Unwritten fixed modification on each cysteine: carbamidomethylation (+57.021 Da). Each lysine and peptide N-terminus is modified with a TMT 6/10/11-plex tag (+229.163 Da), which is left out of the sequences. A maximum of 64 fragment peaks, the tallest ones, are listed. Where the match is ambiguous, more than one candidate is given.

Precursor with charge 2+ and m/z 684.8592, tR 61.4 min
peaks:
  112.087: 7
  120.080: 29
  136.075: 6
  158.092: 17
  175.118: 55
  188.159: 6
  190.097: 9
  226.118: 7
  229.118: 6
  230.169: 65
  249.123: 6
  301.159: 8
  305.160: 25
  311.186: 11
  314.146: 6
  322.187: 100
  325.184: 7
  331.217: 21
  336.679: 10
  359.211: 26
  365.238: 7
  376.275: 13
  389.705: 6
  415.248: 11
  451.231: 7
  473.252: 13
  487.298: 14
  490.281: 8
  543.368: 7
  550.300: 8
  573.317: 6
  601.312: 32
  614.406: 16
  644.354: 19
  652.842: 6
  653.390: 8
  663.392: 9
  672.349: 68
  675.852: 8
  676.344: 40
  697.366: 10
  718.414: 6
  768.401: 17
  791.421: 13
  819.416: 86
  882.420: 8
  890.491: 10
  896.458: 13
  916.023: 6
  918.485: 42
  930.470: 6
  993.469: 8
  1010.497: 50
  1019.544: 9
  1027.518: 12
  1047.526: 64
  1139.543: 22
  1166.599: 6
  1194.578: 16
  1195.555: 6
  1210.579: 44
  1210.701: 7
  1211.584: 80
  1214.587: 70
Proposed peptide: ENQAFVEFR, 99%
Matched intensity: 65%
Bonds covered: 8 of 8
Protein match: NIPSNAP domain-containing protein (NIPSNAP2, A0ABI7XNY6)
Residues: 146-154
Order not shown by the fragments: none
Fragment annotation: 175.12 = y1, 322.19 = y2, 451.23 = y3, 550.30 = y4, 697.37 = y5, 768.40 = y6, 896.46 = y7, 1010.50 = y8, 359.21 = b1, 473.25 = b2, 601.31 = b3, 672.35 = b4, 819.42 = b5, 918.49 = b6, 1047.53 = b7, 158.09 = y1-NH3, 305.16 = y2-NH3, 993.47 = y8-NH3, 331.22 = a1, 573.32 = a3, 644.35 = a4, 791.42 = a5, 890.49 = a6, 675.85 = prec-H2O++, 676.34 = prec-NH3++, 229.12 = int(VE), 314.15 = int(NQA), 112.09 = imm(R-NH3), 120.08 = imm(F), 230.17 = whole tag

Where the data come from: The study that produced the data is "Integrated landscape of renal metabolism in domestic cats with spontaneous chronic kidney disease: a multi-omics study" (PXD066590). The sample was obtained from Felis catus. The sample: material: kidney medulla. The enzyme used for digestion was trypsin. Instrument: Orbitrap Fusion Lumos.